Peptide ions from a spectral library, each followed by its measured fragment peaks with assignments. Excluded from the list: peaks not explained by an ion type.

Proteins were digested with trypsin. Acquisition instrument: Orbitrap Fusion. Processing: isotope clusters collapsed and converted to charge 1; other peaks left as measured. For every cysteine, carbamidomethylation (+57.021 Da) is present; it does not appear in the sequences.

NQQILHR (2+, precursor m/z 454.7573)
• 110.071,999 [immonium H]
• 175.119,596 [y1]
• 538.346,234 [y4]
• 243.109,217 [b2]
• 666.403,205 [y5]
• 312.179,193 [y2]
• 425.262,172 [y3]
• 158.093,131 [y1-NH3]
• 225.098,106 [b2-H2O]
Conf.: near certain, 98%

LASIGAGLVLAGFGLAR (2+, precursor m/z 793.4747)
• 1201.699,999 [y13]
• 804.468,823 [y8]
• 1073.629,594 [y11]
• 254.150,519 [b3-H2O]
• 185.129,344 [b2]
• 903.534,340 [y9]
• 691.387,330 [y7]
• 620.352,292 [y6]
• 175.119,211 [y1]
• 120.080,192 [immonium F]
• 272.162,149 [b3]
• 329.183,138 [int. ASIG]
Conf.: near certain, 99%